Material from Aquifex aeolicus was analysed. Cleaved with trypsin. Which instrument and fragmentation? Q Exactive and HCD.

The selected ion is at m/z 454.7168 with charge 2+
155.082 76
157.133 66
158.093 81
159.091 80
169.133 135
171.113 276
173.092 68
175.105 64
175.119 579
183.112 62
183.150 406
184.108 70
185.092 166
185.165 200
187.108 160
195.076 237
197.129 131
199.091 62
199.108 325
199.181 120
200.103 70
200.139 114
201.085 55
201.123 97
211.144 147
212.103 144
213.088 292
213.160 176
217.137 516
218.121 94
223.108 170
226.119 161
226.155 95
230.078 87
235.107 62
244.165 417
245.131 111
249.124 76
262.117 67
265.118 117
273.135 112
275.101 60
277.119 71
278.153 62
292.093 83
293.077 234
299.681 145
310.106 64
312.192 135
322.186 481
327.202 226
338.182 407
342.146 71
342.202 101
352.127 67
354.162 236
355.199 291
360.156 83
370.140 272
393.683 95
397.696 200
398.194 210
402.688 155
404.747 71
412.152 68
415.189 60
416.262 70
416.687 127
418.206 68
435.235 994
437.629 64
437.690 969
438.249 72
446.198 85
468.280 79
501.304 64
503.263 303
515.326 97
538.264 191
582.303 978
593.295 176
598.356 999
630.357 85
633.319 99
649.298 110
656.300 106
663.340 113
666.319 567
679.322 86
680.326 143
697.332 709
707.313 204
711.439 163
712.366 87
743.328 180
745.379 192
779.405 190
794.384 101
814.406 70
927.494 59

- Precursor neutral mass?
  Neutral mass: 907.419 Da; formula: (m/z − 1.00728) × 2.

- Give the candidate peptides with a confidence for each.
    NPDFPYR [near certain]

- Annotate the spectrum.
  - 158.093: y1-NH3
- 175.119: y1
- 184.108: a2
- 195.076: b2-NH3
- 212.103: b2
- 310.106: b3-NH3
- 338.182: y2
- 360.156: int(PDF)
- 397.696: y6++
- 418.206: y3-NH3
- 435.235: y3
- 582.303: y4
- 679.322: y5-H2O
- 697.332: y5
- 794.384: y6
Probably co-isolated: TPIPTGVPK/2 at m/z 455.27, with b2 199.108, y2 244.165, b3 312.192, y5 501.304, y6 598.356, y7 711.439